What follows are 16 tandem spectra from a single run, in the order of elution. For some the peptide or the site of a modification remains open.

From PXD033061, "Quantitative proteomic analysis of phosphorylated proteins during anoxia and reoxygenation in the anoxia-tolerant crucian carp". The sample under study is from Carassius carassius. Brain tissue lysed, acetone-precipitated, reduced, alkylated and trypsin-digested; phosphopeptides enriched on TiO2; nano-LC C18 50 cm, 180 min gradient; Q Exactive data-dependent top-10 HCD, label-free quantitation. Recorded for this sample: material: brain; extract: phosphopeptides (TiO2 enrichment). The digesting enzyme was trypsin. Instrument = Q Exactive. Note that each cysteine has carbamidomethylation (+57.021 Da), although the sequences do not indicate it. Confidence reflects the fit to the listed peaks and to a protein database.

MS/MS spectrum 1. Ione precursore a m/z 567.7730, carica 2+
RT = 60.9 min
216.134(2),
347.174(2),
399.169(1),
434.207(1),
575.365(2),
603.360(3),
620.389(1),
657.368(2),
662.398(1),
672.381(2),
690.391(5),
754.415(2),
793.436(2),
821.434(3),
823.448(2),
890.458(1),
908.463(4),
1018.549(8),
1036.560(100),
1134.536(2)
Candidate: RVFSLSMS[+79.9663]K
Conf.: 90%
Other possibilities: none in contention
Marked peaks:
ion	m/z
y2-H3PO4	216.134
y3-H3PO4	347.174
y4-H3PO4	434.207
a5	575.365
b5	603.360
a6	662.398
b6-H2O	672.381
b6	690.391
a7	793.436
b7	821.434
b8-H3PO4	890.458
parent	1134.536

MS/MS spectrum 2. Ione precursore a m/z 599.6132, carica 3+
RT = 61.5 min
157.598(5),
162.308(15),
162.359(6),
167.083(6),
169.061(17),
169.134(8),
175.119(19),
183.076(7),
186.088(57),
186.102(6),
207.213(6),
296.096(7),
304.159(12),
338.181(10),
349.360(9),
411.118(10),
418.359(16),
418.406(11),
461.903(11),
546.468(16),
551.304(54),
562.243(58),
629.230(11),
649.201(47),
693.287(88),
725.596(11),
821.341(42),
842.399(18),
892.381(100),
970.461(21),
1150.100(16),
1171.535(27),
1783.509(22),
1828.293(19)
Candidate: GQLTKS[+79.9663]PLAQMEEER
Conf.: 95%
Other possibilities: GQLT[+79.9663]KSPLAQMEEER (confidence 5%)
The doubt is over which residue is modified.
Marked peaks for the leading candidate:
ion	m/z
b2-NH3	169.061
y1	175.119
b2	186.088
y2	304.159
y4	562.243
y5	693.287
y6	821.341
y7	892.381
y10-H3PO4	1171.535

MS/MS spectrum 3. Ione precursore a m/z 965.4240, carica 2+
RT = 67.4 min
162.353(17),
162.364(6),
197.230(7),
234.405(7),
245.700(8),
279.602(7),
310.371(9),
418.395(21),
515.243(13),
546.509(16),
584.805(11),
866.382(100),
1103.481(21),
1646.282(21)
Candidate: TPGSTAITPGT[+79.9663]PPSYSCR
Conf.: 45%
Other possibilities: TPGSTAIT[+79.9663]PGTPPSYSCR (confidence 10%)
The doubt is over which residue is modified.
Marked peaks for the leading candidate:
ion	m/z
b6	515.243
y7	866.382
y10-H3PO4	1103.481

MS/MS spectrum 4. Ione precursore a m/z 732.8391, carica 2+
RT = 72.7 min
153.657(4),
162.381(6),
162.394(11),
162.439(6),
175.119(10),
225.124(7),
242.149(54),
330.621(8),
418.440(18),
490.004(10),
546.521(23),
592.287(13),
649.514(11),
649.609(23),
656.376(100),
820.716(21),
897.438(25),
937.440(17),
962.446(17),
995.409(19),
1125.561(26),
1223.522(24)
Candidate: IQLDGDS[+79.9663]PPSVTR
Conf.: 90%
Other possibilities: none in contention
Marked peaks:
ion	m/z
y1	175.119
b2-NH3	225.124
b2	242.149
y6	656.376
y9-H3PO4	897.438
y9	995.409
y11-H3PO4	1125.561
y11	1223.522

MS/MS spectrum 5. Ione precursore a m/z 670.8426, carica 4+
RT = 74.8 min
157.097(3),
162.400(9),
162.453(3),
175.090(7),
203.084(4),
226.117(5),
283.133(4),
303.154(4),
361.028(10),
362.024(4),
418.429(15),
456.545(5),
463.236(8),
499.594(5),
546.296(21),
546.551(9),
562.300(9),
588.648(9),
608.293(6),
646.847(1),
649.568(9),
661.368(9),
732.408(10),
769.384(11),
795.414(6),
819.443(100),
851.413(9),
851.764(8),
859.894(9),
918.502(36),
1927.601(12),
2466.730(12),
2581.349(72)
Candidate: KADGVKPQTNNTKNS[+79.9663]VVSAVVNAMK
Conf.: 35%
Other possibilities: KADGVKPQTNNT[+79.9663]KNSVVSAVVNAMK (confidence 30%); KADGVKPQT[+79.9663]NNTKNSVVSAVVNAMK (confidence 25%)
The doubt is over which residue is modified.
Marked peaks for the leading candidate:
ion	m/z
GV internal	157.097
AM-CO internal	175.090
AM internal	203.084
PQ internal	226.117
y4	463.236
b14^3	499.594
y5	562.300
y6	661.368
y7	732.408
y8	819.443
y24^3	851.413
y9	918.502

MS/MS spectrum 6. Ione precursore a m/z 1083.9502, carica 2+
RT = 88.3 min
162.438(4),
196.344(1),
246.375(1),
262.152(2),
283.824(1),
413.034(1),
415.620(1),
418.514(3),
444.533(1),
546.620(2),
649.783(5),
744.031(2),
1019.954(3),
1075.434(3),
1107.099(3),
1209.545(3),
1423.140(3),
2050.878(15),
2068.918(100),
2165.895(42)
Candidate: RSSLTS[+79.9663]MDSQLSGCWESR
Conf.: 15%
Other possibilities: RS[+79.9663]SLTSMDSQLSGCWESR (confidence 15%); RSS[+79.9663]LTSMDSQLSGCWESR (confidence 15%); RSSLT[+79.9663]SMDSQLSGCWESR (confidence 10%)
The doubt is over which residue is modified.
Marked peaks for the leading candidate:
ion	m/z
y2	262.152
parent-NH3^2	1075.434
y10	1209.545

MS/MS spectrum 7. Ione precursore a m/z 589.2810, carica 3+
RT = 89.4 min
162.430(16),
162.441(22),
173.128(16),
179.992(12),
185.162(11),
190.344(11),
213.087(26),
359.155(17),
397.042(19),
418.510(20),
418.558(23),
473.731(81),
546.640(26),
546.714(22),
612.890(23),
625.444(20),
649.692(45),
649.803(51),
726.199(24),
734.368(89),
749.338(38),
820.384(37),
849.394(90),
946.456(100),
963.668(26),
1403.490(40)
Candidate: AASEKDFAPDLEDMVK
Conf.: 90%
Other possibilities: none in contention
Marked peaks:
ion	m/z
PD internal	213.087
b4	359.155
y8^2	473.731
y6	734.368
b7	749.338
b8	820.384
y7	849.394
y8	946.456

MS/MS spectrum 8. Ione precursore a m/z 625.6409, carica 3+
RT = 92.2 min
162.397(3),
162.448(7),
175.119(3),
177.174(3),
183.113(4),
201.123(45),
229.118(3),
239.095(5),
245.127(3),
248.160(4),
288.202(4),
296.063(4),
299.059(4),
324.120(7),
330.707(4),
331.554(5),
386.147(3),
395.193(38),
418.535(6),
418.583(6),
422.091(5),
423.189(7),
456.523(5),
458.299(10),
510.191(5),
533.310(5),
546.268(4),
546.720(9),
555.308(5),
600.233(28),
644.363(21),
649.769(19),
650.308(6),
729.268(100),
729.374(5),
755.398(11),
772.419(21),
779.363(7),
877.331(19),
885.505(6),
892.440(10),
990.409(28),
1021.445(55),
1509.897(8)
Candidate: AQMHS[+79.9663]LELIQGEPLTK
Conf.: 90%
Other possibilities: none in contention
Marked peaks:
ion	m/z
y2	248.160
y4	458.299
y10-H2O^2	555.308
y6	644.363
b6-H3PO4	650.308
y7-NH3	755.398
y7	772.419
b7-H3PO4	779.363
b7	877.331
y8	885.505
b8-H3PO4	892.440
b8	990.409

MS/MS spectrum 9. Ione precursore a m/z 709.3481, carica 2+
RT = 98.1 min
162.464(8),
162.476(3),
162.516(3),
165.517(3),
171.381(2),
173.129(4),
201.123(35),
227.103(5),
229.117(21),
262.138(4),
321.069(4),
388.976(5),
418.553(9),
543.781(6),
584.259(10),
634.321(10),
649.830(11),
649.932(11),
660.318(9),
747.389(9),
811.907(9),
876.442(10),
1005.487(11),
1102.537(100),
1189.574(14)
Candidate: DLSPEEIDIMQK
Conf.: 90%
Other possibilities: none in contention
Marked peaks:
ion	m/z
a2	201.123
PE internal	227.103
b2	229.117
y5	634.321
y7	876.442
y8	1005.487
y9	1102.537
y10	1189.574

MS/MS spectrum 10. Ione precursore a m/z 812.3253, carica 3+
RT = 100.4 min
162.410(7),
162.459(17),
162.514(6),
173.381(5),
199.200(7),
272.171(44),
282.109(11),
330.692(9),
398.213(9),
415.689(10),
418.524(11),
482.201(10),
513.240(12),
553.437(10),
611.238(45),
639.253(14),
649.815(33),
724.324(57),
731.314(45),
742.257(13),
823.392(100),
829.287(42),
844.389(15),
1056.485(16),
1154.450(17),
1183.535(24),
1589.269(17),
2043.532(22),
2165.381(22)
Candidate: TDHGAEIVYQS[+79.9663]PDISMDGS[+79.9663]PR
Conf.: 98%
Other possibilities: none in contention
Marked peaks:
ion	m/z
y2	272.171
y4-H3PO4	398.213
b5	482.201
y5-H3PO4	513.240
b6	611.238
b7	724.324
y7-H3PO4	731.314
y6	742.257
b8	823.392
y7	829.287
y8-H3PO4	844.389
y10-H3PO4	1056.485
y10	1154.450
b11-H3PO4	1183.535

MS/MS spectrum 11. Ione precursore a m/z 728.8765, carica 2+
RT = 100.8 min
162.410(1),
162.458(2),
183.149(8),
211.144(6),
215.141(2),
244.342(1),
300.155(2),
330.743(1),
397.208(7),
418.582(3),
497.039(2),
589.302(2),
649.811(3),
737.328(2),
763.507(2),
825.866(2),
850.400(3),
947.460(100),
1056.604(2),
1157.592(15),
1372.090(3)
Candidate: ADLPIPLEQSMSR
Conf.: 90%
Other possibilities: none in contention
Marked peaks:
ion	m/z
LP-CO internal	183.149
LP internal	211.144
b3	300.155
b4	397.208
y6	737.328
y7	850.400
y8	947.460
y10	1157.592

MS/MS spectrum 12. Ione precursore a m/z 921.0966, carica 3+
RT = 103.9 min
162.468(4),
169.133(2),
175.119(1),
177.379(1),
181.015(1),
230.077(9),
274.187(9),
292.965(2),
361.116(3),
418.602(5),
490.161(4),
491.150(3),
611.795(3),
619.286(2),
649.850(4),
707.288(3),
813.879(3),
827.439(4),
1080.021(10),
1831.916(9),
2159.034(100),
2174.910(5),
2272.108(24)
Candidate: DNMELPDDTRFEVGSDSLTIHDVR
Conf.: 90%
Other possibilities: none in contention
Marked peaks:
ion	m/z
y1	175.119
b2	230.077
y2	274.187
b3	361.116
b4	490.161
y19^2	1080.021
y16	1831.916
y19	2159.034
y20	2272.108

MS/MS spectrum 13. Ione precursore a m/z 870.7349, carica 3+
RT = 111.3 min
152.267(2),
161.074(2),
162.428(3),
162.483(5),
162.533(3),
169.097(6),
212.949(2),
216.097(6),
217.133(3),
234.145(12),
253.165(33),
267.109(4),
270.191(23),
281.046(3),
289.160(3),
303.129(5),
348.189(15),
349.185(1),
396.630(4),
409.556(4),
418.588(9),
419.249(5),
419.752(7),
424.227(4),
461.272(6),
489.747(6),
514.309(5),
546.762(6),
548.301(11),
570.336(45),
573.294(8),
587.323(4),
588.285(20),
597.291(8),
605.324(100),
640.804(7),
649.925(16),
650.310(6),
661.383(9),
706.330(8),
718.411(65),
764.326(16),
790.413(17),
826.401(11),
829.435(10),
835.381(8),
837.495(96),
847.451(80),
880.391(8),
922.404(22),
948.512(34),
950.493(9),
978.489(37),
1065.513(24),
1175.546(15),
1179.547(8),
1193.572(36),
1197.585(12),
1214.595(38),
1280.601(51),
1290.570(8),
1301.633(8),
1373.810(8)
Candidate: LRPFFEGMSQSSS[+79.9663]QTEIGSLNSK
Conf.: 85%
Other possibilities: LRPFFEGMSQSS[+79.9663]SQTEIGSLNSK (confidence 10%)
The doubt is over which residue is modified.
Marked peaks for the leading candidate:
ion	m/z
SQ internal	216.097
y2	234.145
b2-NH3	253.165
b2	270.191
SQS internal	303.129
y3	348.189
b7^2	424.227
y4	461.272
b8^2	489.747
b4	514.309
y5	548.301
y11-H3PO4^2	573.294
y6-H2O	587.323
b10-H2O^2	588.285
b10^2	597.291
y6	605.324
b11^2	640.804
b5	661.383
y7	718.411
y14-H2O^2	764.326
b6	790.413
b7-H2O	829.435
b7	847.451
y9	948.512
a8	950.493
b8	978.489
b9	1065.513
b10-H2O	1175.546
b10	1193.572
b11	1280.601

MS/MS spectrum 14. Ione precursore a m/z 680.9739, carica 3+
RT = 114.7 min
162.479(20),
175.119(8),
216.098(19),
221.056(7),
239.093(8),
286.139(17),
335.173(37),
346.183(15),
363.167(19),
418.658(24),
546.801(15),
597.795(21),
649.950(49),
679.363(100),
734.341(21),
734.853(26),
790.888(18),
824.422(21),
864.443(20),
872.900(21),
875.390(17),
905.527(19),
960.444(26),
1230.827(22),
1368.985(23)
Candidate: TGGFISWNS[+79.9663]FGQPHVNGR
Conf.: 80%
Other possibilities: TGGFIS[+79.9663]WNSFGQPHVNGR (confidence 10%)
The doubt is over which residue is modified.
Marked peaks for the leading candidate:
ion	m/z
y1	175.119
b3	216.098
a4	335.173
y3	346.183
b4	363.167
y11-H3PO4^2	597.795
y6	679.363
y13-H3PO4^2	734.341
y14-H3PO4^2	790.888
y8	864.443

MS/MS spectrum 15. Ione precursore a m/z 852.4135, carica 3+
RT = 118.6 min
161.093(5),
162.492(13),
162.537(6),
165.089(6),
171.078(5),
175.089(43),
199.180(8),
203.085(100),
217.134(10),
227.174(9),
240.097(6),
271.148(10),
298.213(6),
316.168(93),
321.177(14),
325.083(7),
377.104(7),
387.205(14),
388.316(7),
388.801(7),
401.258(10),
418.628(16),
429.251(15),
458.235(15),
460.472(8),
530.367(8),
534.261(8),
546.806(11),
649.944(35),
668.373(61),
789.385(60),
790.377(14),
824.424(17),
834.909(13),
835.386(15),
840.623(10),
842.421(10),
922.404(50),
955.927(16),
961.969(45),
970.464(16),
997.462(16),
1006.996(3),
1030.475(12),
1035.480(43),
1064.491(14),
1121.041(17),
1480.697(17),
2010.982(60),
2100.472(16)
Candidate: AMLLAQQMTSGSSTLLSS[+79.9663]PLHSSK
Conf.: 85%
Other possibilities: none in contention
Marked peaks:
ion	m/z
y3^2	161.093
a2	175.089
LL-CO internal	199.180
b2	203.085
LL internal	227.174
LLA internal	298.213
b3	316.168
y3	321.177
a4	401.258
b4	429.251
y4	458.235
y6	668.373
y8-H3PO4	824.424
y16^2	834.909
y8	922.404
y18-NH3^2	955.927
y9	1035.480
y14	1480.697

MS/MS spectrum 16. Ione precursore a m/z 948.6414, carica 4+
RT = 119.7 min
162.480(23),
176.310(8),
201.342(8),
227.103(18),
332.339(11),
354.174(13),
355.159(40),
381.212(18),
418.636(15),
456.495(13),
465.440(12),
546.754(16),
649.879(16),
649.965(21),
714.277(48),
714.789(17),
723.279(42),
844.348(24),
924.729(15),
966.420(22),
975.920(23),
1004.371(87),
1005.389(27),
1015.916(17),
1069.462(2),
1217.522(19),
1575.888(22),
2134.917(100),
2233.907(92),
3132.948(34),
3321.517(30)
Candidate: MPQQETECPEQSLSVECGQES[+79.9663]PEHSFALDFSK
Conf.: 35%
Other possibilities: MPQQETECPEQSLSVECGQESPEHS[+79.9663]FALDFSK (confidence 15%); MPQQETECPEQSLS[+79.9663]VECGQESPEHSFALDFSK (confidence 5%)
The doubt is over which residue is modified.
Marked peaks for the leading candidate:
ion	m/z
PQQ internal	354.174
PEQ internal	355.159
y3	381.212
b7	844.348
b8	1004.371
y21^2	1217.522
y19	2233.907